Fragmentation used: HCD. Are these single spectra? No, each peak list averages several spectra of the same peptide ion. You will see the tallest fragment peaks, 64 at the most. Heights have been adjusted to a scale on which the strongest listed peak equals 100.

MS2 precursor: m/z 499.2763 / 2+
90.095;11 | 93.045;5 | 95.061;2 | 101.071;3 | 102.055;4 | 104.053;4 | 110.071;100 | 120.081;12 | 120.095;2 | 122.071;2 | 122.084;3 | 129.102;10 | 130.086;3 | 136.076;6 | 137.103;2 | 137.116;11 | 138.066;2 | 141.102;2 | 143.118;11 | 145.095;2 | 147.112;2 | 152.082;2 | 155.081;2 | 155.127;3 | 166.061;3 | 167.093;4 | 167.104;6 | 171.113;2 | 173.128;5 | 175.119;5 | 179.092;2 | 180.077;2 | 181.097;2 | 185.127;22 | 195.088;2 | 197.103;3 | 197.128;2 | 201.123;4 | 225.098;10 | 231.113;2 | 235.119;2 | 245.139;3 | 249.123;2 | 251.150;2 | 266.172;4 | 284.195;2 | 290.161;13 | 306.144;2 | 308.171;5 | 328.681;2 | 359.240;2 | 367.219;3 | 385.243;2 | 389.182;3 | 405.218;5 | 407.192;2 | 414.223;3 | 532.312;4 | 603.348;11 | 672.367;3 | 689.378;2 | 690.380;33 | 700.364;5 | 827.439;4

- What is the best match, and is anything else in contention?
  GLHSAFTVR(+10)
Reliability: high

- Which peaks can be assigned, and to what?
  imm. H (110.071), imm. F (120.081), a2 (143.118), b2 (171.113), int TV-CO (173.128), y1 (185.127), int HS-CO (197.103), int TV (201.123), int HS (225.098), int FT-H2O (231.113), int FT (249.123), int LH (251.150), y2 (284.195), b3-H2O (290.161), int SAF (306.144), b3 (308.171), y3 (385.243), y7-H2O++ (405.218), int SAFT (407.192), y7++ (414.223), y4 (532.312), y5 (603.348), y6-H2O (672.367), y6 (690.380), y7 (827.439)

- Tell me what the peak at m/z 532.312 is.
  m/z 532.312: y4, the last 4 residues (FTVR), charge 1+.

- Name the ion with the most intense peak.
  m/z 110.071 is imm. H: the immonium ion of histidine.

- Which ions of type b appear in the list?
  b2 and b3.

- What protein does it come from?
  Large ribosomal subunit protein bL19 (rplS, P0A7K6), residues 54 to 62.